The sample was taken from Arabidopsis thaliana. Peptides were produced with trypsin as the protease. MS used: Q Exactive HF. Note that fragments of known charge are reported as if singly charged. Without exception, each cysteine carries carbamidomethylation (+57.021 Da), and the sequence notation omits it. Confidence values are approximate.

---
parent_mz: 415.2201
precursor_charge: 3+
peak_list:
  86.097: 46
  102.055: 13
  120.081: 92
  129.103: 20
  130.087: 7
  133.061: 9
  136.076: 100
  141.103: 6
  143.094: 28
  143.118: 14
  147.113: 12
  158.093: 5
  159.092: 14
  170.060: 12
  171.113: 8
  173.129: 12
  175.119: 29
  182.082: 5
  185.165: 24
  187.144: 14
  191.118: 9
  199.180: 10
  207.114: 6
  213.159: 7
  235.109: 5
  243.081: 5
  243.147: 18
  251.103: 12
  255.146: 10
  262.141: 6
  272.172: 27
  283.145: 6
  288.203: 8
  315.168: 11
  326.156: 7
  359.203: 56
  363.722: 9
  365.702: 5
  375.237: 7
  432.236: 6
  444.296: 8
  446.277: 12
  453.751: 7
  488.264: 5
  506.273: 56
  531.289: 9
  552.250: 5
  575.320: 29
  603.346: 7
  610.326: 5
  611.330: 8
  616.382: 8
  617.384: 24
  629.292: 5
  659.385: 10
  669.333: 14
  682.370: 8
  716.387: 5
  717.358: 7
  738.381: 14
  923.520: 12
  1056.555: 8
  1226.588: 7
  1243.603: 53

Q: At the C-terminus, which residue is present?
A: Arginine (R)

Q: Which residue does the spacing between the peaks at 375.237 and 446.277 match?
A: The residue matching the gap of 71.040 is alanine (A), residue mass 71.037.

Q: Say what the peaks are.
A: 175.119 y1 | 272.172 y2 | 359.203 y3 | 506.273 y4 | 669.333 y5 | 375.237 b3 | 446.277 b4 | 575.320 b5 | 738.381 b6 | 158.093 y1-NH3 | 255.146 y2-NH3 | 488.264 y4-H2O | 143.118 internal VA-CO | 171.113 internal VA | 207.114 internal FS-CO | 235.109 internal FS | 102.055 imm. E | 120.081 imm. F | 136.076 imm. Y

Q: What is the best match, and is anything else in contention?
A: KFVAEYFSPR
Confidence: 0.99
Runners-up: n/a

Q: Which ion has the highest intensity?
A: It is imm. Y at m/z 136.076: the immonium ion of tyrosine.

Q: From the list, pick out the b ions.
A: b3, b4, b5 and b6.

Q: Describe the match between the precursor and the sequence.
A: Theoretical m/z = 415.2205, thus error = -1.0 ppm.